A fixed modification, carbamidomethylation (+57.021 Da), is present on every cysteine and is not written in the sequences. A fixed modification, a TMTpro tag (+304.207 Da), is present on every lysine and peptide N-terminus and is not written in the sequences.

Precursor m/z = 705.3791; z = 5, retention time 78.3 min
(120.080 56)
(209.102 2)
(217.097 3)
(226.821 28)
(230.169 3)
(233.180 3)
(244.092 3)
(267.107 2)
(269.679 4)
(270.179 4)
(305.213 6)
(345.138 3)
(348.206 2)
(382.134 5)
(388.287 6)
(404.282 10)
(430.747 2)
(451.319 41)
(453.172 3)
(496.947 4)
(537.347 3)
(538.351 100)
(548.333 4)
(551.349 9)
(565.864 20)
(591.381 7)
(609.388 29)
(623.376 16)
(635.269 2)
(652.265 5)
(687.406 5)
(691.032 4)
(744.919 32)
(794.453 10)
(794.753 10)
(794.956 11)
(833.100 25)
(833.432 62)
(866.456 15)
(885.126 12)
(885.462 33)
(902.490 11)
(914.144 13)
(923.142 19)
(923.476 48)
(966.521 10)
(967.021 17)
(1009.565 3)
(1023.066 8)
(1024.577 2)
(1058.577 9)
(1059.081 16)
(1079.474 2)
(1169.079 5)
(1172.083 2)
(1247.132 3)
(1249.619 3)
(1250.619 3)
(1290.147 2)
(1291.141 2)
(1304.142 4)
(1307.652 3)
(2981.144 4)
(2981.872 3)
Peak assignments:
ion	m/z
y(1)	451.319
y(2)	538.351
y(2)++	269.679
y(3)	609.388
b(1)	404.282
b(2)	551.349
b(4)++	565.864
b(5)++	623.376
b(6)++	687.406
b(7)++	744.919
b(8)++	794.453
b(10)++	902.490
b(11)++	966.521
b(12)++	1023.066
b(13)++	1058.577
b(15)+++	794.753
b(16)+++	833.100
b(18)+++	885.126
b(19)+++	923.142
y(3)-H2O	591.381
y(7)-NH3	1009.565
int AH	209.102
int DQ	244.092
int HE	267.107
int TDQ	345.138
int HED	382.134
int AHED	453.172
int KD	548.333
imm. F	120.080
cleaved tag	305.213
b(8)++ 13C	794.956
b(16)+++ 13C	833.432
b(18)+++ 13C	885.462
b(19)+++ 13C	923.476
b(11)++ 13C	967.021
b(13)++ 13C	1059.081
Best hit: VFFKDQDVTDQIAHEDVGNFASK (very high, 99%)
Modifications: only the fixed ones; Molecular formula: C140[13C]21H247N33[15N]6O48; Matched intensity: 83%; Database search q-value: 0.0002; Order taken from the database: F3-K4, T9-D10, H14-E15, V17-G18

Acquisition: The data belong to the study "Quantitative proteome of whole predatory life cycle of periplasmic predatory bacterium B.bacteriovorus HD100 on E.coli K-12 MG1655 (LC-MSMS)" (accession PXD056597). The sample originates from Bdellovibrio bacteriovorus HD100. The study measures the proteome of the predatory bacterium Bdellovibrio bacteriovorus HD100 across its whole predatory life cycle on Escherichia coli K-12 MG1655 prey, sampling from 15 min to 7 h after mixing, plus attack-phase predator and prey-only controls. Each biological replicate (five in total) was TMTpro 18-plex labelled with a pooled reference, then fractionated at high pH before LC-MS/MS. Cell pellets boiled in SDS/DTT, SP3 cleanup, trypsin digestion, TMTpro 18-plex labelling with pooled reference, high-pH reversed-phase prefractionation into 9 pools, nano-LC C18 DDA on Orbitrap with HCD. The sample: strain: HD100 and K-12 MG1655; material: cell pellet; genotype: wild type; medium: Ca/HEPES buffer. Proteolytic enzyme: trypsin. The instrument in this experiment was Orbitrap Fusion Lumos.